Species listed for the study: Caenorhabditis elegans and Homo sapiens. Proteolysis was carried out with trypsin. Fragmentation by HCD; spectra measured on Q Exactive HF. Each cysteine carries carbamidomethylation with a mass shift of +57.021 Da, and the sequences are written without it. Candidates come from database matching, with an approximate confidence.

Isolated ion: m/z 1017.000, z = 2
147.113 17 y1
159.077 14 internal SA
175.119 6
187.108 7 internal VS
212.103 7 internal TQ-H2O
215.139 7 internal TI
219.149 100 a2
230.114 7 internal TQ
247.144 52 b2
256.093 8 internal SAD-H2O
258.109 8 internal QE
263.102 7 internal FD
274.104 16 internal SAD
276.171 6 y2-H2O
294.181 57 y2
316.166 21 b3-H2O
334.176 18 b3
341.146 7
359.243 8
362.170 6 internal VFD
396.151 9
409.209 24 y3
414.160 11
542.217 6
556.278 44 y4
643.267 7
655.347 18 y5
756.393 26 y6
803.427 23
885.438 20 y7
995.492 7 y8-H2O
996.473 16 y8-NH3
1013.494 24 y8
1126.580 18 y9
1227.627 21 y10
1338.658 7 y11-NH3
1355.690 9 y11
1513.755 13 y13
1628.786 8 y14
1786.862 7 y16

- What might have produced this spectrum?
  FVSADGTQTIQETVFDFK
Posterior probability: 99%

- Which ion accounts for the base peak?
  The ion observed at m/z 219.149 is a2. It represents the first 2 residues (FV), charge 1+, minus CO.

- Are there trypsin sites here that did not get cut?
  Zero.

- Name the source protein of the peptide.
  Isocitrate dehydrogenase [NADP] (idh-1, H9G2T4, Caenorhabditis elegans), residues 180 to 197.